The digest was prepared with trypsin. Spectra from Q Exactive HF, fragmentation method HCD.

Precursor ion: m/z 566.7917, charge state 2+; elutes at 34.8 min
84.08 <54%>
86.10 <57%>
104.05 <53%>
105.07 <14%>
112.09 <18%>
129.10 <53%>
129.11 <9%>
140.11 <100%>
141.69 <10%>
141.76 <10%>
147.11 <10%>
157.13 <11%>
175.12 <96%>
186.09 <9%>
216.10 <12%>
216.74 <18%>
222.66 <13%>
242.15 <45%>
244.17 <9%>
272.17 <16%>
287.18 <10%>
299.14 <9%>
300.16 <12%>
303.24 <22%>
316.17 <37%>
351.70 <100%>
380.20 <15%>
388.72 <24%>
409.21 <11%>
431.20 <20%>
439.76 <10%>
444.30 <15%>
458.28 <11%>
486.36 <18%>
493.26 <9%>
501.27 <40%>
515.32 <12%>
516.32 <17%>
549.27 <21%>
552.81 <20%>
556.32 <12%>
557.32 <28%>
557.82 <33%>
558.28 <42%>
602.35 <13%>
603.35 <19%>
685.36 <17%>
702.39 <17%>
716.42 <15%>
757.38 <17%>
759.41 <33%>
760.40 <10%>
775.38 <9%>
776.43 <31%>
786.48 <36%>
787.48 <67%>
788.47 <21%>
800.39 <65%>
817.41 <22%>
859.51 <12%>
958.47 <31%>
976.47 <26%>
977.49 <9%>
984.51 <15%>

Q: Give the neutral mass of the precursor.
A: 1131.569 Da, where the mass equals 2 times (m/z − 1.00728).

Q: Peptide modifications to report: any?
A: Yes. Modification list: propionylation on K2.

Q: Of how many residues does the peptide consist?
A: Residues: 8.

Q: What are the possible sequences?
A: {"MK[Propionyl]DEELRR": "90%"}

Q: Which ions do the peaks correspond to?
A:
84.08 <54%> none
86.10 <57%> immonium L/I
104.05 <53%> immonium M
105.07 <14%> none
112.09 <18%> immonium R-NH3
129.10 <53%> none
129.11 <9%> immonium R
140.11 <100%> none
141.69 <10%> none
141.76 <10%> none
147.11 <10%> none
157.13 <11%> none
175.12 <96%> y1
186.09 <9%> none
216.10 <12%> none
216.74 <18%> none
222.66 <13%> none
242.15 <45%> none
244.17 <9%> none
272.17 <16%> none
287.18 <10%> y4++
299.14 <9%> none
300.16 <12%> none
303.24 <22%> none
316.17 <37%> b2
351.70 <100%> y5++
380.20 <15%> none
388.72 <24%> none
409.21 <11%> y6++
431.20 <20%> b3
439.76 <10%> none
444.30 <15%> y3
458.28 <11%> none
486.36 <18%> none
493.26 <9%> none
501.27 <40%> y7++
515.32 <12%> none
516.32 <17%> none
549.27 <21%> none
552.81 <20%> none
556.32 <12%> y4-NH3
557.32 <28%> none
557.82 <33%> none
558.28 <42%> parent-NH3++
602.35 <13%> none
603.35 <19%> none
685.36 <17%> y5-NH3
702.39 <17%> y5
716.42 <15%> none
757.38 <17%> none
759.41 <33%> none
760.40 <10%> none
775.38 <9%> none
776.43 <31%> none
786.48 <36%> none
787.48 <67%> none
788.47 <21%> none
800.39 <65%> y6-NH3
817.41 <22%> y6
859.51 <12%> none
958.47 <31%> b7
976.47 <26%> none
977.49 <9%> none
984.51 <15%> y7-NH3

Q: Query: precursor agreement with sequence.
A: Error in ppm: -1.6 (calculated m/z 566.7926).

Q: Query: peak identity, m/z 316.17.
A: The peak at m/z 316.17 comes from b2, that is, the first 2 residues (MK), charge 1+.